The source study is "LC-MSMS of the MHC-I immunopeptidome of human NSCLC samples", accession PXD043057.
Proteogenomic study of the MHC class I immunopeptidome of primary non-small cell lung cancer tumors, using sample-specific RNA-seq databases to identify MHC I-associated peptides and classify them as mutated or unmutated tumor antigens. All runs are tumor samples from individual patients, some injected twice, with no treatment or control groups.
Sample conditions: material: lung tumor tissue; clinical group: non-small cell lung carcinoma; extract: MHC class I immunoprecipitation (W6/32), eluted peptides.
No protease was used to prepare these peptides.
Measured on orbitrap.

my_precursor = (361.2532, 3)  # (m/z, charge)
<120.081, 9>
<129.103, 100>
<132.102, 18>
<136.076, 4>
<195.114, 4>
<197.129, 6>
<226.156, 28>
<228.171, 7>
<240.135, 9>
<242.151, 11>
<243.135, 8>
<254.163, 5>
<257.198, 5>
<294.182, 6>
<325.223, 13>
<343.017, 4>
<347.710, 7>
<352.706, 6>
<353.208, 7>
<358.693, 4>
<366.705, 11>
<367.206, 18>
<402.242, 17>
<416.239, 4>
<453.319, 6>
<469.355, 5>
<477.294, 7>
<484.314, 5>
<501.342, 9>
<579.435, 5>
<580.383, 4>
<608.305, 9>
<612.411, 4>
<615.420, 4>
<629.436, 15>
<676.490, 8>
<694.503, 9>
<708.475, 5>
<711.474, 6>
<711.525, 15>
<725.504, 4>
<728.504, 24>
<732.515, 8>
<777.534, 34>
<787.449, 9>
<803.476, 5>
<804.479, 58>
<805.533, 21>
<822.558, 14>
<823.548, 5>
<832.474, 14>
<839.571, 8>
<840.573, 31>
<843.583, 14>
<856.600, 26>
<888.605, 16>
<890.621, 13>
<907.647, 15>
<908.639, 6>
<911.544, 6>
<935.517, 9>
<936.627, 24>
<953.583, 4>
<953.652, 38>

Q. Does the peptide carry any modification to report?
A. None.

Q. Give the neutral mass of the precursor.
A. Neutral mass: 1080.738 Da; formula: (m/z − 1.00728) × 3.

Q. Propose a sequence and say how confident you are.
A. KPKVKKLQL 0.99

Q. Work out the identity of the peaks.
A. 132.102 is y1, 226.156 is b2, 242.151 is y2-H2O, 243.135 is y2-NH3, 325.223 is internal-PKV, 453.319 is b4, 484.314 is y4-NH3, 501.342 is y4, 612.411 is y5-NH3, 629.436 is y5, 694.503 is internal-PKVKKL, 711.474 is y6-NH3, 728.504 is y6, 839.571 is y7-NH3, 856.600 is y7, 936.627 is y8-NH3, 953.652 is y8

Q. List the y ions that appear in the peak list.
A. y1, y4, y5, y6, y7 and y8.